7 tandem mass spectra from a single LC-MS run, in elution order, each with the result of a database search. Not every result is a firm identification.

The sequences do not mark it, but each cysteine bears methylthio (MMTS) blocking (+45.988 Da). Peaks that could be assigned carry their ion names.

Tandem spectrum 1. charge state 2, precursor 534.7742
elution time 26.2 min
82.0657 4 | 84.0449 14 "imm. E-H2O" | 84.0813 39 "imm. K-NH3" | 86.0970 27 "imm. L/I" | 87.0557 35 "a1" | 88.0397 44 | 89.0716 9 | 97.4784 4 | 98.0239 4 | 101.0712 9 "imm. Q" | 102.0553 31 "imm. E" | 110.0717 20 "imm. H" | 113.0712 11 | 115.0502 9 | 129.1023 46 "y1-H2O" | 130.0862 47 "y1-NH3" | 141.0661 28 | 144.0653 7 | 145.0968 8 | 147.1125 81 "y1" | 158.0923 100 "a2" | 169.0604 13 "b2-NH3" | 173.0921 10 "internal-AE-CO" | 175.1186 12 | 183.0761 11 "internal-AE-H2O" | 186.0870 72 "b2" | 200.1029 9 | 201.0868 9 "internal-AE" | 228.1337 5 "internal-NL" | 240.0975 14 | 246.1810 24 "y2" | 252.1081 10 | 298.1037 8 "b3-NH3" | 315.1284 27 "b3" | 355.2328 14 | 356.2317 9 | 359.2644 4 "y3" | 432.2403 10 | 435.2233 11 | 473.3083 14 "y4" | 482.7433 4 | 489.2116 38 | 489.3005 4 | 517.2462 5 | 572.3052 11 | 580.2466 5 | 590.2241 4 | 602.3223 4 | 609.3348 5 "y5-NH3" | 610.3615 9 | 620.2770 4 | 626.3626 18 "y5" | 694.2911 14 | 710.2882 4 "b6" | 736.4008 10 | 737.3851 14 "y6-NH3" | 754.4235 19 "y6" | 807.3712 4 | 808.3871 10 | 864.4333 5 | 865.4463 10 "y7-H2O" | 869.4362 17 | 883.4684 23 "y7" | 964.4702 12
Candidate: NAEQH[+15.9949]NLVK, medium
Neutral mass: 1067.534 Da

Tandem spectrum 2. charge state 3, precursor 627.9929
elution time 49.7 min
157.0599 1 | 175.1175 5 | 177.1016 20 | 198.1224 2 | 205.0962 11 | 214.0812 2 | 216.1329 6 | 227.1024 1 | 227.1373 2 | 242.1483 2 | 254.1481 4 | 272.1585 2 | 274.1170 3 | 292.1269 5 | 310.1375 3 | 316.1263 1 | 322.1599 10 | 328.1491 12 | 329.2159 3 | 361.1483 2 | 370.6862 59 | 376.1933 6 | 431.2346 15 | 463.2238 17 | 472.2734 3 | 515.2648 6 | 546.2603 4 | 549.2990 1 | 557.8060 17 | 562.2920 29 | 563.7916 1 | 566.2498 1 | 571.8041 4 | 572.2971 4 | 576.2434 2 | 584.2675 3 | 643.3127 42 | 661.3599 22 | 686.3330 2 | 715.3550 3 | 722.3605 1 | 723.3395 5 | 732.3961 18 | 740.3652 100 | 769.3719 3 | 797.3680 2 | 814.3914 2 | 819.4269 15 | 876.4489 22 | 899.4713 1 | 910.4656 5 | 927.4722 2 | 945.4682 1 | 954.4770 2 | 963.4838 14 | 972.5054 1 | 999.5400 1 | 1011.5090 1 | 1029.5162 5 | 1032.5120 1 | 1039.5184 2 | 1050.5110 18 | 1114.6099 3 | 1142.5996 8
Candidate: unassigned
Neutral mass: 1880.957 Da

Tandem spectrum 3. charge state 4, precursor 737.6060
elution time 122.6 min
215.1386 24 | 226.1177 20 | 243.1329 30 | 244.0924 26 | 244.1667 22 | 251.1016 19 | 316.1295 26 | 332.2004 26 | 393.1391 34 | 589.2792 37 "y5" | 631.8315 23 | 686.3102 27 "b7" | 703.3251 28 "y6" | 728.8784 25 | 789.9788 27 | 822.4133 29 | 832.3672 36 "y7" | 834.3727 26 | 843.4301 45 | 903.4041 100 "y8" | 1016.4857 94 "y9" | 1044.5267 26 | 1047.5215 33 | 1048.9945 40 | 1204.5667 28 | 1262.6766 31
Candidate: GVDKDGNVGNFNETEQILLAENPESEK picked at isotope +1, low
Neutral mass: 2946.395 Da (M+1 peak)

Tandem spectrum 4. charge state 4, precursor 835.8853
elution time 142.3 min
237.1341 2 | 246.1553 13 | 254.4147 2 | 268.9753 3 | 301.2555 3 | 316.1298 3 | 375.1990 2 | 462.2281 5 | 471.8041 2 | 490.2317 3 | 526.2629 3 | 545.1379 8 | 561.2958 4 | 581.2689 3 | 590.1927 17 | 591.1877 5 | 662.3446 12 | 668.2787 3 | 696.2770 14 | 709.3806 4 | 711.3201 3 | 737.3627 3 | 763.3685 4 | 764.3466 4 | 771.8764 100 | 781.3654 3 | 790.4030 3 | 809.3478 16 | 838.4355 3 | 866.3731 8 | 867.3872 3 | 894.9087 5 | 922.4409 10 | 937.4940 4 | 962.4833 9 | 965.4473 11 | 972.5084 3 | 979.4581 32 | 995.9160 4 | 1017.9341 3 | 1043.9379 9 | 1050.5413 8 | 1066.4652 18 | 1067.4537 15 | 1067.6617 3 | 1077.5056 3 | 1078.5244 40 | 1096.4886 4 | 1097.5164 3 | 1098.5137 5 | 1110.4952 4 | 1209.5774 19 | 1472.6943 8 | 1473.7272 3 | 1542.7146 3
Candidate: no confident match
Neutral mass: 3339.512 Da

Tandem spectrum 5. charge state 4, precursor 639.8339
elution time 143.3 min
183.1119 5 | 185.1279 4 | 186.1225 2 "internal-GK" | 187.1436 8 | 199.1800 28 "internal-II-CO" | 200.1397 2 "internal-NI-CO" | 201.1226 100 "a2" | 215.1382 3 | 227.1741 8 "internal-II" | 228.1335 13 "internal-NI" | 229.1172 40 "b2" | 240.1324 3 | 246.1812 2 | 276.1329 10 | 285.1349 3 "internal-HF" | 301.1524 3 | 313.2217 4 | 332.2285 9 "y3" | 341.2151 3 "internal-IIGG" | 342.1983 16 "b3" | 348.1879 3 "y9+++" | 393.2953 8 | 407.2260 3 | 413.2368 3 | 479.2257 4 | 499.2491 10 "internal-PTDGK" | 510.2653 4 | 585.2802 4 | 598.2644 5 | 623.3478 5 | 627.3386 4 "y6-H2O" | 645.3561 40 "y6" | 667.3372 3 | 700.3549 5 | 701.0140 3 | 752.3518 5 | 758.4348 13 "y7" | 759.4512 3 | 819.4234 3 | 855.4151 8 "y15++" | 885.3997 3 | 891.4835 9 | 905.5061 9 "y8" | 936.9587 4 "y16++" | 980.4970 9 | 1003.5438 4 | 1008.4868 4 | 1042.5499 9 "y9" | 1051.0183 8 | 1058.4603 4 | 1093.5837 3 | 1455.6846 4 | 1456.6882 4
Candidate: DIIIGGLYGHMNIDHFIPTDGKK picked at isotope +2, fairly high
Protein: Endopolyphosphatase (PPN1, Q04119)
Neutral mass: 2555.306 Da (M+2 peak)

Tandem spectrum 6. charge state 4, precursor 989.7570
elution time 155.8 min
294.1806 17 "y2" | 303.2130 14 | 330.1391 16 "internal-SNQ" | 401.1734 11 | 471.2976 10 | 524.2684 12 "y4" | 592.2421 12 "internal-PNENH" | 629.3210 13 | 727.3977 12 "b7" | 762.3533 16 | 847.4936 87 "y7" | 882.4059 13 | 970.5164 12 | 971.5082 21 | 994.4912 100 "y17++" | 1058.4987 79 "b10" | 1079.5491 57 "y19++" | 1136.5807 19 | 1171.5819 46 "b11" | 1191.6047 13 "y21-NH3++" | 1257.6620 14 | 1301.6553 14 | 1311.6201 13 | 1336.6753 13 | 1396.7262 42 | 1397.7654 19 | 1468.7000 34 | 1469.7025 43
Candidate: ILTGNEVSDELLASNQLGLPNENHPSDHIPLLTEFK picked at isotope +1, low / ILTGNEVSDELLASN[+0.9840]QLGLPNENHPSDHIPLLTEFK, very low / ILTGNEVSDELLASNQ[+0.9840]LGLPNENHPSDHIPLLTEFK, very low
The extra dalton could be deamidation or an isotope peak.
Protein: RNA exonuclease NGL1 (NGL1, Q08213)
Neutral mass: 3954.999 Da (M+1 peak)

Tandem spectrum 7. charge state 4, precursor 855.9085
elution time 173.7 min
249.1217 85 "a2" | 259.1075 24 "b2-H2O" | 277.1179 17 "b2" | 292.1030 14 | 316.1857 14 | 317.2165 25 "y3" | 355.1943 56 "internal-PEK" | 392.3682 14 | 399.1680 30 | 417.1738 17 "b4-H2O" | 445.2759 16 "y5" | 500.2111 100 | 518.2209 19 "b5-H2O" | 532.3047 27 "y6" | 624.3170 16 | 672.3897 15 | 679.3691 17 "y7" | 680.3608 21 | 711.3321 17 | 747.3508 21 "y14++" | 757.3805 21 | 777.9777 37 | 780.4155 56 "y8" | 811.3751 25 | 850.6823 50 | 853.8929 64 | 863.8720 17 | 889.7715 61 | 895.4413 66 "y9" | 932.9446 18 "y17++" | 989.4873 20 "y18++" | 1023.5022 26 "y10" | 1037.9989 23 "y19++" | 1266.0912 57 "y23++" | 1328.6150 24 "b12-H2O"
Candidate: EFGTTPEKPEETPLEELAETFQDTFSGALGK plus a sodium ion in place of a proton (+21.982 Da), site not determined, low
Neutral mass: 3419.605 Da

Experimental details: The sample derives from Saccharomyces cerevisiae. Sample details: material: whole cell lysate, affinity pulldown eluate; medium: YPD; time: mid-exponential phase. Proteolytic enzyme: trypsin. Acquired on Q Exactive.